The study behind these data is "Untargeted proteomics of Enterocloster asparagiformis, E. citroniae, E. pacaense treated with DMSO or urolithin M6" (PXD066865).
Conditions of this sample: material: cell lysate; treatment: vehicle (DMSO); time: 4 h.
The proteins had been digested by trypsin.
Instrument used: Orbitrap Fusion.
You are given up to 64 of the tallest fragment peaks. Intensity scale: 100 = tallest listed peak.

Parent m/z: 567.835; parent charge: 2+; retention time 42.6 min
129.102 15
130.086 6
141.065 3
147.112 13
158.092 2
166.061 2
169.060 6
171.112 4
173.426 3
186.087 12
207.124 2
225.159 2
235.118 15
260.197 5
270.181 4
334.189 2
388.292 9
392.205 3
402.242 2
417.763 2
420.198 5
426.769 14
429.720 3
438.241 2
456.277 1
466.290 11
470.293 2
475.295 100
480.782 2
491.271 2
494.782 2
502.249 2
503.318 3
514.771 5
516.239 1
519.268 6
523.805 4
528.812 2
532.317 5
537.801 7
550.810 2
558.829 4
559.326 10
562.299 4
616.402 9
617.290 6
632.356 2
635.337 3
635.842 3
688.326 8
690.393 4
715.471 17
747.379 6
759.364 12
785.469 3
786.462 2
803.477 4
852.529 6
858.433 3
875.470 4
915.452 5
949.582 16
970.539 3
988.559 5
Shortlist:
1. ANPHVLDKIK 50%
2. ANPHVLDKLK 50%
Precursor neutral mass: 1133.655 Da
Fragment annotation (first sequence):
ion	m/z
y1	147.112
y2	260.197
y3	388.292
y4	503.318
y5	616.402
y6	715.471
y7	852.529
y7^2	426.769
y8	949.582
y8^2	475.295
y9^2	532.317
b2	186.087
b4	420.198
b5	519.268
b6	632.356
b7	747.379
b8	875.470
b8^2	438.241
b9	988.559
b9^2	494.782
y1-18	129.102
y1-17	130.086
y7-18^2	417.763
y8-18^2	466.290
y9-17^2	523.805
b2-17	169.060
b9-18	970.539
a2	158.092
a4	392.205
a5	491.271
p-18^2	558.829
p-17^2	559.326
int PH-28	207.124
int PH	235.118
int PHV	334.189
int PHVLD	562.299
int PHVLDK	690.393